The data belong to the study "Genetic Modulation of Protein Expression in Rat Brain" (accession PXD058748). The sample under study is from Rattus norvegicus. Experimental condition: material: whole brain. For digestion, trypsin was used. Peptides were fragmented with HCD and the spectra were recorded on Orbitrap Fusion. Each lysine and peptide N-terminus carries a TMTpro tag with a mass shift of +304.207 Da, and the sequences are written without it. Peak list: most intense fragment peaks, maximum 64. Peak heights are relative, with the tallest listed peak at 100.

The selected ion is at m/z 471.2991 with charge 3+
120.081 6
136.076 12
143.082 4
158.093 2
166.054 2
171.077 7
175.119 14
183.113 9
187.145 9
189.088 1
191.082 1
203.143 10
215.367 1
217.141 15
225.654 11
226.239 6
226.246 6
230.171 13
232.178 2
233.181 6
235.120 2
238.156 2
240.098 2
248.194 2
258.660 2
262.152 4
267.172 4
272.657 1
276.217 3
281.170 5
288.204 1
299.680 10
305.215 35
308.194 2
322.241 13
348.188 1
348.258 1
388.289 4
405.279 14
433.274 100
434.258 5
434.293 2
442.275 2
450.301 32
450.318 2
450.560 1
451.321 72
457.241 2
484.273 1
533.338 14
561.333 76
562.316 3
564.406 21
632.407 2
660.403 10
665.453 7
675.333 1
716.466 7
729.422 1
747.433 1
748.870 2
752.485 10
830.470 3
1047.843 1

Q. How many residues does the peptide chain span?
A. It contains 7 residues.

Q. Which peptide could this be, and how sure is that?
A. QQVSTLK
P(correct): 99%

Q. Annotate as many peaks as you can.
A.
internal ST-H2O 171.077
internal ST 189.088
intact tag 305.215
a(1)+ 405.279
b(1)+ 433.274
y(1)-NH3+ 434.293
y(1)+ 451.321
a(2)+ 533.338
b(2)+ 561.333
y(2)+ 564.406
a(3)+ 632.407
b(3)+ 660.403
y(3)+ 665.453
b(4)-H2O+ 729.422
b(4)+ 747.433
y(4)+ 752.485
b(5)-H2O+ 830.470

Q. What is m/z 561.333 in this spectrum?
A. At m/z 561.333 the ion is b(2)+, which denotes the first 2 residues (QQ), charge 1+.

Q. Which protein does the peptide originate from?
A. General vesicular transport factor p115 (Uso1, P41542), residues 671 to 677.

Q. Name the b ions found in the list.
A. b1, b2, b3 and b4.